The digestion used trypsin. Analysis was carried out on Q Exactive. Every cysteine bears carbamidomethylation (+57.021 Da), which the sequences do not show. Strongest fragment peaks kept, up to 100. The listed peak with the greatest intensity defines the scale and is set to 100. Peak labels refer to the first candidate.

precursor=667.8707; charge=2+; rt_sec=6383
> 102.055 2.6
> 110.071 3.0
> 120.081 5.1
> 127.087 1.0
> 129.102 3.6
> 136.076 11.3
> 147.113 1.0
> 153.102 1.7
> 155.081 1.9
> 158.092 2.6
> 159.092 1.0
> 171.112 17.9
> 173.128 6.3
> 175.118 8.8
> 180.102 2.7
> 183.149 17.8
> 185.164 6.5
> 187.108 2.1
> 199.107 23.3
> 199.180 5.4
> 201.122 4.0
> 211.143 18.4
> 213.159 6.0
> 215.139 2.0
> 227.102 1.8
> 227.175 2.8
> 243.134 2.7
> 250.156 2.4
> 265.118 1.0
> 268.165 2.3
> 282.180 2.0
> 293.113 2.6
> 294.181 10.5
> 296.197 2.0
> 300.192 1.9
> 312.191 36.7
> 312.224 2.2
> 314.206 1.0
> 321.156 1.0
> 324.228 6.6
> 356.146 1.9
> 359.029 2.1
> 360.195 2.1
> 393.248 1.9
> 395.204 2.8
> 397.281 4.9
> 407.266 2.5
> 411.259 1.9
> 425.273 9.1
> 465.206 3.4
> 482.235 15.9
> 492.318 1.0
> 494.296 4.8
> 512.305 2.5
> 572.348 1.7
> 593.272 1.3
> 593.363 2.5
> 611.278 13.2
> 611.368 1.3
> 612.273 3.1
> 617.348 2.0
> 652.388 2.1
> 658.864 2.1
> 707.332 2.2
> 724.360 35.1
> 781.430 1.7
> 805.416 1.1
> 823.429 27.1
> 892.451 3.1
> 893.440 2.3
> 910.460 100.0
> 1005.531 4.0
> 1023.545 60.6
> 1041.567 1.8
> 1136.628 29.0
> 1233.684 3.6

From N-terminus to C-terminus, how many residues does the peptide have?
Peptide length = 12 residues.

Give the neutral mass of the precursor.
Taking the proton mass 1.00728 off the m/z and then multiplying by 2 gives 1333.727 Da.

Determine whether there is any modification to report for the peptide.
None to report.

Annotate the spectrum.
{"y1": 175.118, "y3": 395.204, "y4": 482.235, "y5": 611.278, "y6": 724.360, "y7": 823.429, "y8": 910.460, "y9": 1023.545, "y10": 1136.628, "y11": 1233.684, "y11++": 617.348, "b2": 199.107, "b3": 312.191, "b4": 425.273, "b5": 512.305, "y1-NH3": 158.092, "y2-NH3": 321.156, "y4-NH3": 465.206, "y5-H2O": 593.272, "y6-NH3": 707.332, "y7-H2O": 805.416, "y8-H2O": 892.451, "y8-NH3": 893.440, "y9-H2O": 1005.531, "b3-H2O": 294.181, "b4-H2O": 407.266, "b5-H2O": 494.296, "b6-H2O": 593.363, "a2": 171.112, "a4": 397.281, "precursor-H2O++": 658.864, "LS-CO internal": 173.128, "PL-CO internal": 183.149, "VL-CO internal": 185.164, "SV internal": 187.108, "LL-CO internal": 199.180, "LS internal": 201.122, "PL internal": 211.143, "VL internal": 213.159, "LE-CO internal": 215.139, "LL internal": 227.175, "LE internal": 243.134, "LSV-H2O internal": 282.180, "LLS-H2O internal": 296.197, "LSV internal": 300.192, "LLS internal": 314.206, "PLL internal": 324.228, "PLLS internal": 411.259, "imm. E": 102.055, "imm. Y": 136.076}

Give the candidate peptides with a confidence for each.
1. TPLLSVLESGYR | 99%

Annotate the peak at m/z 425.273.
m/z 425.273 is due to b4, that is, the first 4 residues (TPLL), charge 1+.